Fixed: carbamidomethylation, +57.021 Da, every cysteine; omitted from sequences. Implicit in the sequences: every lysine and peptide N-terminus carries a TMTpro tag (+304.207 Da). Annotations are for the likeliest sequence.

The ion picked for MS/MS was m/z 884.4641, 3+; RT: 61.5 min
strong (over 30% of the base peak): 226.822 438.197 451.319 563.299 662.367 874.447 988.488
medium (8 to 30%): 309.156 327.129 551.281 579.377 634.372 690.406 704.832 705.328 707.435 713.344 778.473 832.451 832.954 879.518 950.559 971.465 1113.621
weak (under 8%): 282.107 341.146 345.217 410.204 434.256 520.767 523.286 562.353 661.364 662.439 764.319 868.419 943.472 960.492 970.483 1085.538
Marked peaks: 309.156 internal-NPP | 327.129 internal-PDN | 341.146 internal-PNE | 434.256 b1 | 438.197 internal-PPNE | 451.319 y1 | 551.281 internal-PPNEI | 562.353 y2-NH3 | 563.299 b2 | 579.377 y2 | 634.372 a3 | 662.367 b3 | 690.406 y3-NH3 | 707.435 y3 | 778.473 y4 | 832.451 y12^2 | 832.954 y12^2 M+1 | 874.447 b5 | 879.518 y5 | 950.559 y6 | 960.492 a6 | 970.483 b6-H2O | 971.465 b6-NH3 | 988.488 b6 | 1085.538 b7 | 1113.621 y7
Peptide call: EEVPDNPPNEIYATAQQK (very high)
Modified residues: only the fixed ones
Chemical formula: C104[13C]14H185N25[15N]4O39
Theoretical neutral mass: 2650.3736 Da
Precursor mass error: -1.2 ppm
Bonds covered: 13 of 17
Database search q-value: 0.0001
Measured neutral mass: 2650.370 Da
Stretches of unproven order: P4-D5, P8-I11

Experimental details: Proteins were subjected to digestion with trypsin. The mass spectrometer used for acquisition was Orbitrap Fusion Lumos.